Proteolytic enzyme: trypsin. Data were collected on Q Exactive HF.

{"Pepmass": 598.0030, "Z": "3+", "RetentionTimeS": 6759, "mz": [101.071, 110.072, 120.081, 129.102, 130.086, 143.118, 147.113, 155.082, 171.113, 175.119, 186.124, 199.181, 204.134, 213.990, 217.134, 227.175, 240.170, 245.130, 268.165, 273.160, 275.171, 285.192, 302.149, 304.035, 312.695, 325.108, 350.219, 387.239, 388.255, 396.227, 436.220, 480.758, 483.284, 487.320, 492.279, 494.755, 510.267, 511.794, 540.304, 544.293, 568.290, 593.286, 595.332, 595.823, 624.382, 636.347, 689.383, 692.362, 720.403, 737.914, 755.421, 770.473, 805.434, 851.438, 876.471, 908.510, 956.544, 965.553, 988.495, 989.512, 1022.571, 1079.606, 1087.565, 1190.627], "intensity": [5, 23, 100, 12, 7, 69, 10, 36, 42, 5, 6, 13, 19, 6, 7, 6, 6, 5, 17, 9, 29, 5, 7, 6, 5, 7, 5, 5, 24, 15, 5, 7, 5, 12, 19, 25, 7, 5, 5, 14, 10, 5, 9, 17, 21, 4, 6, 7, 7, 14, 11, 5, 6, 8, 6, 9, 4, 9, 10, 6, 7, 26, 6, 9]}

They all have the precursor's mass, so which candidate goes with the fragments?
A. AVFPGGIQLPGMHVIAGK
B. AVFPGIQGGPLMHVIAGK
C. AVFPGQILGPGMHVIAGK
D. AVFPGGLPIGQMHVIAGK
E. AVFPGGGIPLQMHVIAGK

Chosen: B (AVFPGIQGGPLMHVIAGK). A count of matched b and y ions gives 13 for A, 17 for B, 13 for C, 11 for D and 11 for E.

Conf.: high, 99%
Assigned peaks: {"immonium Q": 101.071, "immonium H": 110.072, "immonium F": 120.081, "y1-H2O": 129.102, "y1-NH3": 130.086, "a2": 143.118, "y1": 147.113, "internal PG": 155.082, "b2": 171.113, "y2-H2O": 186.124, "y2": 204.134, "internal FP-CO": 217.134, "internal FP": 245.130, "internal PGI": 268.165, "y3": 275.171, "internal FPG": 302.149, "y6^2": 312.695, "internal HVI": 350.219, "y4": 388.255, "internal PGIQ": 396.227, "y9^2": 483.284, "y5": 487.320, "y15^3": 492.279, "internal PGIQGG": 510.267, "y10^2": 511.794, "y11^2": 540.304, "y12-NH3^2": 595.823, "y6": 624.382, "y14^2": 689.383, "y15^2": 737.914, "y7": 755.421, "y9": 965.553, "y10": 1022.571, "y11": 1079.606, "y12-NH3": 1190.627}